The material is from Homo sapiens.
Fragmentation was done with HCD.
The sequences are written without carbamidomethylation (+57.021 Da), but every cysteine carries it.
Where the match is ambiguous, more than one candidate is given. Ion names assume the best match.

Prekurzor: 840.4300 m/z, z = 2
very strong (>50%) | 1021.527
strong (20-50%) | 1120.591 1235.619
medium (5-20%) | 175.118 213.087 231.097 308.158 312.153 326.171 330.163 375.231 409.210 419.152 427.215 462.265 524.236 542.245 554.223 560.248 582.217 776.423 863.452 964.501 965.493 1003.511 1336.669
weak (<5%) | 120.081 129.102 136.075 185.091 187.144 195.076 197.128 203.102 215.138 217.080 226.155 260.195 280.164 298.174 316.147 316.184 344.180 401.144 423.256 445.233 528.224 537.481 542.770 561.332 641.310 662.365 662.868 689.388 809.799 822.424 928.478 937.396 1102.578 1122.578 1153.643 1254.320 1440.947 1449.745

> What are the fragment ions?
y1 +R 175.118; y3 +SL 375.231; y4 +S 462.265; y5 +V 561.332; y6 +Q 689.388; y7 +S 776.423; y8 +S 863.452; y9 +T 964.501; y10 +G 1021.527; y11 +V 1120.591; y12 +D 1235.619; y13 +T 1336.669; y14 +L 1449.745; b2 +ET 231.097; b3 +L 344.180; b4 +T 445.233; b5 +D 560.248; y10-H2O 1003.511; y11-H2O 1102.578; b2-H2O 213.087; b3-H2O 326.171; b4-H2O 427.215; b5-H2O 542.245; b6-H2O 641.310; a2 203.102; a3 316.184; TL-CO internal 187.144; TL-H2O internal 197.128; TL internal 215.138; TD internal 217.080; LTD-H2O internal 312.153; TDV internal 316.147; LTD internal 330.163

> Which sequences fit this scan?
{"ETLTDVGTSSQVSSLR": "99%"}

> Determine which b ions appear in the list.
b2, b3, b4 and b5.

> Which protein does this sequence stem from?
Protein FAM221A (FAM221A, A4D161), residues 244 to 259.

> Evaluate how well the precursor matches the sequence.
Calculated m/z 840.4260 implies an error of +4.8 ppm.

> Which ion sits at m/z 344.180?
m/z 344.180 = b3; the first 3 residues (ETL), charge 1+.